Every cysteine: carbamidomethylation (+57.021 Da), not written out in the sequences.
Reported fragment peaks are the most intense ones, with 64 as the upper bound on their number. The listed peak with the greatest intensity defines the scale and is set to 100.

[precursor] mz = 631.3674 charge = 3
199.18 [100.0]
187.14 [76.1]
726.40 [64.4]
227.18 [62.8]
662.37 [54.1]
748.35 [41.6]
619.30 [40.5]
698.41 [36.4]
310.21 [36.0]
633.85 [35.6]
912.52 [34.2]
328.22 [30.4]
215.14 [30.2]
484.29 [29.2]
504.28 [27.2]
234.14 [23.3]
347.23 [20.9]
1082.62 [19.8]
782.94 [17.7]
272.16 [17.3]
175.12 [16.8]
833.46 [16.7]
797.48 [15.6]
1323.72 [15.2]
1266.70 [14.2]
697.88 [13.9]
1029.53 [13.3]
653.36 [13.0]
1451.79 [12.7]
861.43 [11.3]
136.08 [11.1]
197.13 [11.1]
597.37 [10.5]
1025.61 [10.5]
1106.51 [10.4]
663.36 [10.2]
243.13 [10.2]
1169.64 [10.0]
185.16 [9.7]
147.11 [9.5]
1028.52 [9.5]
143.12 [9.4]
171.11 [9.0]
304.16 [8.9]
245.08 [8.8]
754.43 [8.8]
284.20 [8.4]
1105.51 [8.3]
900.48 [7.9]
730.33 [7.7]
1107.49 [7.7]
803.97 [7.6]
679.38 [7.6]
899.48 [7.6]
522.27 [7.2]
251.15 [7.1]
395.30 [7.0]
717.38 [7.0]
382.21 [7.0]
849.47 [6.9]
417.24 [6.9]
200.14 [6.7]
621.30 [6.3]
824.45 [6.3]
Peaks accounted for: {"internal-IG-CO": 143.12, "y1": 147.11, "internal-IG": 171.11, "internal-LT-CO": 187.14, "internal-LT-H2O": 197.13, "a2": 199.18, "internal-LT": 215.14, "b2": 227.18, "y2": 234.14, "internal-LH": 251.15, "internal-TIG": 272.16, "b3-H2O": 310.21, "b3": 328.22, "y3": 347.23, "y4": 484.29, "y5": 597.37, "y12++": 633.85, "y13-H2O++": 653.36, "y13++": 662.37, "y14++": 697.88, "y6": 698.41, "y15++": 726.40, "y16++": 782.94, "y7": 797.48, "y17-H2O++": 824.45, "y17++": 833.46, "y8": 912.52, "y10": 1082.62, "y11": 1169.64, "y12": 1266.70, "y13": 1323.72, "y15": 1451.79}
Top candidate: ILTIGAGPSGLDVTLHLSK, probability 0.99
Chemical formula: C85H146N22O26 | Mass error: +1.3 ppm | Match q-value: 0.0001 | Precursor neutral mass: 1891.080 Da | Order not shown by the fragments: G10-L11
Probable second peptide in the scan: AKLEQTLDELEDSLER/3 at m/z 630.32, with y1 175.12, b2 200.14, y2 304.16, y4 504.28, y5 619.30, y6 748.35, y7 861.43, b8 899.48, b9 1028.52, y9 1105.51

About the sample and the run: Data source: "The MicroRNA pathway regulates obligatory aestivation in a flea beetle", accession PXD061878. The sample analysed here came from Psylliodes chrysocephalus. Recorded for this sample: material: whole body, adult females (pool of 4). The digest was prepared with trypsin. Data were collected with HCD fragmentation on Q Exactive.